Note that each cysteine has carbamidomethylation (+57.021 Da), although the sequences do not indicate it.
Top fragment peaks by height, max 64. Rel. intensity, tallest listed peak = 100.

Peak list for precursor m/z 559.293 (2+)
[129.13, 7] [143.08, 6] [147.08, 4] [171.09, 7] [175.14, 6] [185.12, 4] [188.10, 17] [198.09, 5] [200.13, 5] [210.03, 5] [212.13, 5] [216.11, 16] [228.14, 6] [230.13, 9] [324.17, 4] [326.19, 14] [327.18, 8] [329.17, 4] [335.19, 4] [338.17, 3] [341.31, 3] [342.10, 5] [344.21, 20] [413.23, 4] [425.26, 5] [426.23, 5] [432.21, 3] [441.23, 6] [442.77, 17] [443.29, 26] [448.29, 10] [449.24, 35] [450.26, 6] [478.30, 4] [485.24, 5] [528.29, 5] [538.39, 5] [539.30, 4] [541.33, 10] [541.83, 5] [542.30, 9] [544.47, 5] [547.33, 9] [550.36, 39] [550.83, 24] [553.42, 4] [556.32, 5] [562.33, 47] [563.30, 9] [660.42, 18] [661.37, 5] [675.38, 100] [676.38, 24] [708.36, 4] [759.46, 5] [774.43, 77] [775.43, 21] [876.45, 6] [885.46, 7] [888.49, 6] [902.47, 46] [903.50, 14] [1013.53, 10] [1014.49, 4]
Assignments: {"175.14": "y1", "188.10": "a2", "198.09": "b2-H2O", "216.11": "b2", "326.19": "b3-H2O", "335.19": "y2", "338.17": "y5++", "344.21": "b3", "425.26": "b4-H2O", "432.21": "y3-NH3", "443.29": "b4", "449.24": "y3", "450.26": "y3 iso1", "528.29": "a5", "538.39": "b5-H2O", "550.36": "parent-H2O++", "556.32": "b5", "562.33": "y4", "563.30": "y4 iso1", "675.38": "y5", "676.38": "y5 iso1", "774.43": "y6", "775.43": "y6 iso1", "885.46": "y7-NH3", "902.47": "y7", "903.50": "y7 iso1"}
Likeliest peptide: NTQVLINCR
P(correct): 99%
Mods: only the fixed ones | Backbone bonds with an ion: 7 of 8 | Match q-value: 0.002 | Protein match: Small nuclear ribonucleoprotein Sm D2 (SNRPD2, P62316) | Taxon: Homo sapiens | Peptide ends: one end was not made by the enzyme

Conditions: The analysed material came from Homo sapiens. Peptides were produced with trypsin as the protease. Spectra were acquired by HCD fragmentation; the instrument was Orbitrap Fusion Lumos. The fragment scans are low resolution (about ±0.5 m/z).